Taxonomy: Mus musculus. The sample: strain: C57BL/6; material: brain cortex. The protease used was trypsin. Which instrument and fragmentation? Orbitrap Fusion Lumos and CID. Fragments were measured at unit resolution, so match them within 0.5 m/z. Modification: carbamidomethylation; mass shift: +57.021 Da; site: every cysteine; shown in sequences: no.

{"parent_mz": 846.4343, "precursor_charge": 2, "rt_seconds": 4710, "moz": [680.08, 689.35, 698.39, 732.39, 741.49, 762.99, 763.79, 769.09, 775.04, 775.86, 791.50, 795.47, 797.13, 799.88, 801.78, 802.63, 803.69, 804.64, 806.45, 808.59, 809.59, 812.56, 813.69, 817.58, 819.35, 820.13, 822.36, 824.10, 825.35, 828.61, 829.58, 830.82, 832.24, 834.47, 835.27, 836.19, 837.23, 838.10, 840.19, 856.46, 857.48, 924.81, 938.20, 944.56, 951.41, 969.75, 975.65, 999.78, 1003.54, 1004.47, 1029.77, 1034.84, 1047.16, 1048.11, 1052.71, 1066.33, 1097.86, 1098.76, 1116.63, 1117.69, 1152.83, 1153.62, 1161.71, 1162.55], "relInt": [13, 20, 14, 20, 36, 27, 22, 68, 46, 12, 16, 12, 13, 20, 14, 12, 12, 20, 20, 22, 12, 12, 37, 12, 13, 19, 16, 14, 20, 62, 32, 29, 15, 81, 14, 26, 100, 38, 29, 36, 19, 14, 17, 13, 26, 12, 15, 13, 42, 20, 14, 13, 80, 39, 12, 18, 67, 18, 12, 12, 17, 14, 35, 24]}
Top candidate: EVFAELFDPVIQER [more likely than not, 70%]
Observed mass: 1690.854 Da
Peaks accounted for: 689.35: b(6); 741.49: y(6); 837.23: precursor-H2O 2+; 856.46: y(7); 857.48: y(7) iso1; 951.41: b(8); 1003.54: y(8); 1004.47: y(8) iso1; 1116.63: y(9)